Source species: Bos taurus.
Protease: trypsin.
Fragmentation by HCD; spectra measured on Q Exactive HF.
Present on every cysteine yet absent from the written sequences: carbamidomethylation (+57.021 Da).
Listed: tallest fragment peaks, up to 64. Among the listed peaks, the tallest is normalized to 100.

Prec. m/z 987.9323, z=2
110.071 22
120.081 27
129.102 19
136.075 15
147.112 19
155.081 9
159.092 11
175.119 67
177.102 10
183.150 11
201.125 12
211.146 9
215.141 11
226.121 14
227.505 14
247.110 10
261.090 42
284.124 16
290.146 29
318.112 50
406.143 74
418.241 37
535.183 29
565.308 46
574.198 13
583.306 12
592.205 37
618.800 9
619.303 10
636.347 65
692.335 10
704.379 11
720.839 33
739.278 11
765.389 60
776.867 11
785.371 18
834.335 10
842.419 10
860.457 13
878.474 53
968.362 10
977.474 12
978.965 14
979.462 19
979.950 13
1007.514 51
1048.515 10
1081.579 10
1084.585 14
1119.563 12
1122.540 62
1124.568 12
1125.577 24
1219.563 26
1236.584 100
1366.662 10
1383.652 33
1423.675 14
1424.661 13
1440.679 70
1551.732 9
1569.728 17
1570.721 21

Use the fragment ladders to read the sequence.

The 2+ precursor at m/z 987.9323 corresponds to a neutral mass of 1973.850 Da.

The y ladder begins at 19.018 (water plus a proton) and is read from the C-terminus:
y1 175.119: +156.101 = R
y2 290.146: +115.027 = D
y3 418.241: +128.095 = K
y4 565.308: +147.067 = F
y5 636.347: +71.039 = A
y6 765.389: +129.042 = E
y7 878.474: +113.085 = L/I
y8 1007.514: +129.040 = E
y9 1122.540: +115.026 = D
y10 1236.584: +114.044 = N
y11 1383.652: +147.068 = F
y12 1440.679: +57.027 = G
y13 1569.728: +129.049 = E
Intact peptide (MH+) less the final y ion: 405.13 = residues left unassigned

b-ion ladder, read starting at the N-terminus, from a single proton (1.007):
b? 406.143: +405.136 = residues left unassigned
b? 535.183: +129.040 = E
b? 592.205: +57.022 = G
b? 739.278: +147.073 = F

Sequence with mass gaps: [gap 405.136]EGFNDELEAFKDR. L stands for leucine or isoleucine, which have the same mass.

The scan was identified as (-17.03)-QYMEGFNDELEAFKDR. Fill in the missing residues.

Gap 405.136 -> (-17.03)-QYM (405.136)
Total: 1973.847 Da calculated, 1973.850 Da from the precursor.

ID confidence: 99%
Peak assignments:
* 175.12 = y1
* 290.15 = y2
* 418.24 = y3
* 565.31 = y4
* 636.35 = y5
* 765.39 = y6
* 878.47 = y7
* 1007.51 = y8
* 1122.54 = y9
* 1236.58 = y10
* 618.80 = y10(2+)
* 1383.65 = y11
* 692.34 = y11(2+)
* 1440.68 = y12
* 720.84 = y12(2+)
* 1569.73 = y13
* 785.37 = y13(2+)
* 406.14 = b3
* 535.18 = b4
* 592.21 = b5
* 739.28 = b6
* 860.46 = y7-H2O
* 1219.56 = y10-NH3
* 574.20 = b5-H2O
* 247.11 = a2
* 261.09 = ME internal
* 318.11 = MEG internal
* 120.08 = imm. F
* 136.08 = imm. Y
* 619.30 = y10(2+) M+1
* 1570.72 = y13 M+1